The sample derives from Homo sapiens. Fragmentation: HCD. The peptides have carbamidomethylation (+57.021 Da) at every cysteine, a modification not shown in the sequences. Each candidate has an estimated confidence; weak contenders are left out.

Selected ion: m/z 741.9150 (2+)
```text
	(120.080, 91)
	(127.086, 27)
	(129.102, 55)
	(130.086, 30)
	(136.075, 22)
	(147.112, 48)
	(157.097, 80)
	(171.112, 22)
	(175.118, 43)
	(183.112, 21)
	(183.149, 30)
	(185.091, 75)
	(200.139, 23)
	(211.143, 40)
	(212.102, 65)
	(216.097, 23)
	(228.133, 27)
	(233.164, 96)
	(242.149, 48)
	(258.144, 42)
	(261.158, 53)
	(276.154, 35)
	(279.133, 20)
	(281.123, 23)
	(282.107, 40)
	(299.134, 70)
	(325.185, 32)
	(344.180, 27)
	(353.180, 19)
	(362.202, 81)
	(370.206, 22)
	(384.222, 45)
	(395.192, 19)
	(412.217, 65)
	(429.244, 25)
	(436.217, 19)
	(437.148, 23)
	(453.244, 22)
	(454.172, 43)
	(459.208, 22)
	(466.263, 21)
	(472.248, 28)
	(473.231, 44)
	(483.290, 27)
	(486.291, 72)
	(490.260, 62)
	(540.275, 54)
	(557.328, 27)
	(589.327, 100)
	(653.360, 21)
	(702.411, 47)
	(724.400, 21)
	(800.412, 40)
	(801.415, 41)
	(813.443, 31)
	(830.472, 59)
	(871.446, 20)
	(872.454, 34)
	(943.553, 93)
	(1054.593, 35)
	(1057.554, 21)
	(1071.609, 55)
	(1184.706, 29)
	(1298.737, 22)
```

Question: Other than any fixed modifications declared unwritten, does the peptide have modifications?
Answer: No, there is none to report.

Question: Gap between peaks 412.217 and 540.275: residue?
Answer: Observed 128.058, residue mass 128.059, matched to glutamine (Q).

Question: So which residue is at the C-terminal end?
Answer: Residue: lysine (K).

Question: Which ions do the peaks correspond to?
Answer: y1 = 147.112 | y3 = 362.202 | y4 = 490.260 | y5 = 589.327 | y6 = 702.411 | y7 = 830.472 | y8 = 943.553 | y9 = 1071.609 | y10 = 1184.706 | y11 = 1298.737 | b2 = 185.091 | b3 = 299.134 | b4 = 412.217 | b5 = 540.275 | b6 = 653.360 | y1-H2O = 129.102 | y1-NH3 = 130.086 | y2-NH3 = 258.144 | y4-H2O = 472.248 | y4-NH3 = 473.231 | y7-NH3 = 813.443 | y9-NH3 = 1054.593 | b3-H2O = 281.123 | b3-NH3 = 282.107 | b4-NH3 = 395.192 | a2 = 157.097 | a4 = 384.222 | int(NL-CO) = 200.139 | int(PN) = 212.102 | int(QS) = 216.097 | int(NL) = 228.133 | int(LQ) = 242.149 | int(PNL) = 325.185 | int(QLQ) = 370.206 | int(PNLQ) = 453.244 | int(LQLQ) = 483.290

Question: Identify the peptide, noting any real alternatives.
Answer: SPNLQLQIVQSQK (secure, 99%)
Another precursor seems to contribute: LFANYAGADAPIEK/2 at m/z 740.38, with b2 = 261.158 | y2 = 276.154 | y4 = 486.291 | y5 = 557.328 | y8 = 800.412 | y9 = 871.446